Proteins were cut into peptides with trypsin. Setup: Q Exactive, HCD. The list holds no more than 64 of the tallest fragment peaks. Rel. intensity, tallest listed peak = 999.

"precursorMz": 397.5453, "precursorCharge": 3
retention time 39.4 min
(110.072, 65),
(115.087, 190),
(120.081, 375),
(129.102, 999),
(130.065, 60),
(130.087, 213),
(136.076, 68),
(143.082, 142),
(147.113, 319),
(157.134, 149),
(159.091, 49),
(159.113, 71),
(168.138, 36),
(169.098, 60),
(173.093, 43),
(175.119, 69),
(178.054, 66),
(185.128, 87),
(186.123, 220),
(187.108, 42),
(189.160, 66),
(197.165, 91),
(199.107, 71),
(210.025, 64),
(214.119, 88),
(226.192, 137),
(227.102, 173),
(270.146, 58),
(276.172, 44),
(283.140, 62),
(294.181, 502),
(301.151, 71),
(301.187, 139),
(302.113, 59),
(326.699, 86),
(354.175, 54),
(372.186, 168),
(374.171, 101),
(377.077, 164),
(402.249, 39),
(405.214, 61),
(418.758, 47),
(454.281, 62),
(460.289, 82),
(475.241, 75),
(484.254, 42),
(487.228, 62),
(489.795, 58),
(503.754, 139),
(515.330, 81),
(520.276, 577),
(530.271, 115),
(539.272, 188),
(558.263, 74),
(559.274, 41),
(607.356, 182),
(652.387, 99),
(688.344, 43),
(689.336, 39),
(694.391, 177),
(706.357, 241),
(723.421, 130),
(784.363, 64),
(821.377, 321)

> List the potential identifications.
IAGKDWPEFK 99%

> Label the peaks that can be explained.
y1 147.113; y2 294.181; y4 520.276; y5 706.357; y6 821.377; y7++ 475.241; y8++ 503.754; y9++ 539.272; b2 185.128; y1-H2O 129.102; y1-NH3 130.087; y2-H2O 276.172; y3-H2O 405.214; y5-H2O 688.344; y5-NH3 689.336; y9-H2O++ 530.271; a2 157.134; GK internal 186.123; PE-CO internal 199.107; PE internal 227.102; GKD internal 301.151; DW internal 302.113; AGKD internal 372.186; PEF internal 374.171; GKDW internal 487.228; Imm-F 120.081; Imm-W 159.091
Likely also present: AAAAALAHLVQR/3 at m/z 397.90, with b2 143.082; y1 175.119; b3 214.119; y3 402.249; y4 515.330; y5 652.387; y6 723.421